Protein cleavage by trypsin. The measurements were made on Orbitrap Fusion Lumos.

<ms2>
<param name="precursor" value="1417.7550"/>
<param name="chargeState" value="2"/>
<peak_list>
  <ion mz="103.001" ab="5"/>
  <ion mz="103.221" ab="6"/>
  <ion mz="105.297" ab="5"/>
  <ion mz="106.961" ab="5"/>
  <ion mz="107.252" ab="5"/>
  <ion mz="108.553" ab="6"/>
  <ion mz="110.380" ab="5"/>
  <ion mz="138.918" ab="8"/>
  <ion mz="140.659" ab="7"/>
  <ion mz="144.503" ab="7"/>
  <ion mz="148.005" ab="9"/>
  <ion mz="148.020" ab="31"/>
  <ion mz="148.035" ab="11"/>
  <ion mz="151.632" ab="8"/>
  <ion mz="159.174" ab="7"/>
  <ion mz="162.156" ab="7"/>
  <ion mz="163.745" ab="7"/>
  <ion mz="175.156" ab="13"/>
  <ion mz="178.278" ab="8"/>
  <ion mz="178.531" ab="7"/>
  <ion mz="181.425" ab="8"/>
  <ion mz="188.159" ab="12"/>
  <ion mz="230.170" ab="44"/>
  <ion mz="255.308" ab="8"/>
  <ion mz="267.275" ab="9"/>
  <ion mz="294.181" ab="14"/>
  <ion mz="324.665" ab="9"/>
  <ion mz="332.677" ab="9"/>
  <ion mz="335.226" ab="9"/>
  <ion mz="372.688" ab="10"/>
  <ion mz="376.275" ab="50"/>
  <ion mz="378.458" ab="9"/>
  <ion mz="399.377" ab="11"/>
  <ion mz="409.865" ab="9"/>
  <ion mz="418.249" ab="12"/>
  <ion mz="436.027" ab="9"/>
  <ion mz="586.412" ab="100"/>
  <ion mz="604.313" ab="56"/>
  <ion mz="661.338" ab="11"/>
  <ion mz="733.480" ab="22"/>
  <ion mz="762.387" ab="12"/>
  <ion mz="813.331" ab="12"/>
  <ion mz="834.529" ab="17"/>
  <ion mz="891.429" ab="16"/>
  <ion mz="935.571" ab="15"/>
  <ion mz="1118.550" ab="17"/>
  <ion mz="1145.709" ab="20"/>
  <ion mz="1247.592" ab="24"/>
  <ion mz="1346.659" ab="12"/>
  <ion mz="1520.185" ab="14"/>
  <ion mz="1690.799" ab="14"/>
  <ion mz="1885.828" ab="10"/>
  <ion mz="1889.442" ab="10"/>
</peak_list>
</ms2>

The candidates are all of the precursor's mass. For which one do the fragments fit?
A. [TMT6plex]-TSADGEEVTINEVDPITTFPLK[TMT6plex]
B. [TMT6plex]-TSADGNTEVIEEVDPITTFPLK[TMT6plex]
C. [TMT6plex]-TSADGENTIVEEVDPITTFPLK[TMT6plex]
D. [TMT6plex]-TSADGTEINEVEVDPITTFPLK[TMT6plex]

Answer: D

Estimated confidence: confident
Identified fragments:
  376.275 y1
  586.412 y3
  733.480 y4
  834.529 y5
  935.571 y6
  1145.709 y8
  418.249 b2
  604.313 b4
  661.338 b5
  762.387 b6
  891.429 b7
  1118.550 b9
  1247.592 b10
  1346.659 b11
  230.170 whole tag